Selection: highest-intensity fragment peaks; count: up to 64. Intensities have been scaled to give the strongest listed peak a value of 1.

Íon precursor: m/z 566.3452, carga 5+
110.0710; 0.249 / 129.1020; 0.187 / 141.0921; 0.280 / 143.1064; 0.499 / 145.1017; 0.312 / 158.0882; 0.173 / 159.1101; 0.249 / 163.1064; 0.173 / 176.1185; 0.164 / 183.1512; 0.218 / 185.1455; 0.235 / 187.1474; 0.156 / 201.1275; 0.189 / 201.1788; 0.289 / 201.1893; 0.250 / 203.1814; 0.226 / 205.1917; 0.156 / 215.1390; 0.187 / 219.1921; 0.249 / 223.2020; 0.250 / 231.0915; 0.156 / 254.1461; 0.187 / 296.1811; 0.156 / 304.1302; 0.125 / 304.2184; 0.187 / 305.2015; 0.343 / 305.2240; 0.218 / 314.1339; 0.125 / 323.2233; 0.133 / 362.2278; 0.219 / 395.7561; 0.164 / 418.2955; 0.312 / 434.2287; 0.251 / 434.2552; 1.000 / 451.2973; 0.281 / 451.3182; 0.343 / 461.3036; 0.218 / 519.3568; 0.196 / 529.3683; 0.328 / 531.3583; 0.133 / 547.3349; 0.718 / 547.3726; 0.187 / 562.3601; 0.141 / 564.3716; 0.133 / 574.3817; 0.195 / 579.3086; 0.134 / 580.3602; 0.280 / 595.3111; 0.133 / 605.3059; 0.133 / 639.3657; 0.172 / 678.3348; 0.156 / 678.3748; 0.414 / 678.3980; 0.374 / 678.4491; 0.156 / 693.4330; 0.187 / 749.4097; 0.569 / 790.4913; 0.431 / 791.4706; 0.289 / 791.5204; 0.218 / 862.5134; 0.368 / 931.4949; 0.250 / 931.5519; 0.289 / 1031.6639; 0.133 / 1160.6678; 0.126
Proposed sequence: [+304.2054]-EIMALSVTETLIK[+304.2054]PLEK[+304.2054]
Assignment confidence: 0.99
Lower-ranked matches: n/a
PTMs: an iTRAQ 8-plex tag on the N-terminus, an iTRAQ 8-plex tag on K13 and an iTRAQ 8-plex tag on K17; Elemental formula: C107[13C]21H223N28[15N]3O36S; Precursor mass error: -0.4 ppm; Share of listed intensity explained: 29%; Protein's organism: Felis catus; Stretches of unproven order: S6-K13
Identified fragments: 451.3182 y1+, 580.3602 y2+, 693.4330 y3+, 790.4913 y4+, 395.7561 y4++, 434.2552 b1+, 547.3349 b2+, 678.3748 b3+, 749.4097 b4+, 862.5134 b5+, 562.3601 y2-H2O+

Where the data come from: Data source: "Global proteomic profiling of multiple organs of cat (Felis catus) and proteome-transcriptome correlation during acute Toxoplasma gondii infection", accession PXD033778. The specimen is from Felis catus. Enzyme: trypsin. Acquisition instrument: TripleTOF 5600.